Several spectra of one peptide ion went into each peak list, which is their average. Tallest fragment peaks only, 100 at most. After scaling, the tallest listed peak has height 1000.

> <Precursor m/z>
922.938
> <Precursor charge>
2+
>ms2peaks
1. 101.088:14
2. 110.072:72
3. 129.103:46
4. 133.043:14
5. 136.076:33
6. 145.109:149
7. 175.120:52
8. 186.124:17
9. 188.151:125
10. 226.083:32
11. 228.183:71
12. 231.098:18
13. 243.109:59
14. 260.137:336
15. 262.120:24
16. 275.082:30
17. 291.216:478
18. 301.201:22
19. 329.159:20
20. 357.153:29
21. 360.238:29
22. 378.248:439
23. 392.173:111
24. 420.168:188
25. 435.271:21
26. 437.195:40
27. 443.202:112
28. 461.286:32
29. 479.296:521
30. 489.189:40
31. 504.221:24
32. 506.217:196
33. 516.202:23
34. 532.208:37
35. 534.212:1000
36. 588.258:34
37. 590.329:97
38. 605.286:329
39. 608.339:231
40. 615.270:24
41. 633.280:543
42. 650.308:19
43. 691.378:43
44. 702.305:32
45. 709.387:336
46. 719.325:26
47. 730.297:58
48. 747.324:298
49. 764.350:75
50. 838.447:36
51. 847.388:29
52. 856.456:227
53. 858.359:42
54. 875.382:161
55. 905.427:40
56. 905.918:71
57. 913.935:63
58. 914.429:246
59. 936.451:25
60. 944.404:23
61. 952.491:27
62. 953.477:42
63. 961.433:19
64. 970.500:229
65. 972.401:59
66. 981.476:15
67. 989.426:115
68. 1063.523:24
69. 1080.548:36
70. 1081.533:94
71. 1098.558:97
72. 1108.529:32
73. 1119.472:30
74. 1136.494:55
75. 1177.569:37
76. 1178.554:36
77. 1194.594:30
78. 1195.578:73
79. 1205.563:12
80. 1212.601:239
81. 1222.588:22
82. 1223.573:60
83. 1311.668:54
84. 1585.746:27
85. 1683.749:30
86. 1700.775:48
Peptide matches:
#1 [iTRAQ4plex]-DC[Carbamidomethyl]NVNQNFTETSK[iTRAQ4plex], probability 0.99
Mods: an iTRAQ 4-plex tag on the N-terminus, carbamidomethylation on C2 and an iTRAQ 4-plex tag on K13 | Formula: C70[13C]6H121N21[15N]2O28S | Calculated mass: 1843.8614 Da | Matched intensity: 85% | Bonds covered: 12 of 12
Assigned peaks: 133.043 (imm(C(cam))) | 145.109 (intact tag) | 231.098 (internal TE) | 243.109 (internal NQ) | 260.137 (b(1)) | 262.120 (internal NF) | 275.082 (internal C[Carbamidomethyl]N) | 291.216 (y(1)) | 357.153 (internal NQN) | 360.238 (y(2)-H2O) | 378.248 (y(2)) | 392.173 (a(2)) | 420.168 (b(2)) | 461.286 (y(3)-H2O) | 479.296 (y(3)) | 504.221 (internal NQNF) | 506.217 (a(3)) | 516.202 (b(3)-H2O) | 534.212 (b(3)) | 590.329 (y(4)-H2O) | 605.286 (a(4)) | 608.339 (y(4)) | 615.270 (b(4)-H2O) | 633.280 (b(4)) | 691.378 (y(5)-H2O) | 709.387 (y(5)) | 719.325 (a(5)) | 730.297 (b(5)-NH3) | 747.324 (b(5)) | 838.447 (y(6)-H2O) | 847.388 (a(6)) | 856.456 (y(6)) | 858.359 (b(6)-NH3) | 875.382 (b(6)) | 913.935 (p-H2O 2+) | 914.429 (p-NH3 2+) | 952.491 (y(7)-H2O) | 953.477 (y(7)-NH3) | 961.433 (a(7)) | 970.500 (y(7)) | 972.401 (b(7)-NH3) | 989.426 (b(7)) | 1080.548 (y(8)-H2O) | 1081.533 (y(8)-NH3) | 1098.558 (y(8)) | 1119.472 (b(8)-NH3) | 1136.494 (b(8)) | 1194.594 (y(9)-H2O) | 1195.578 (y(9)-NH3) | 1212.601 (y(9)) | 1311.668 (y(10)) | 1585.746 (y(12))

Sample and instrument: Sample organism: Plasmodium falciparum. Peptides were fragmented with HCD.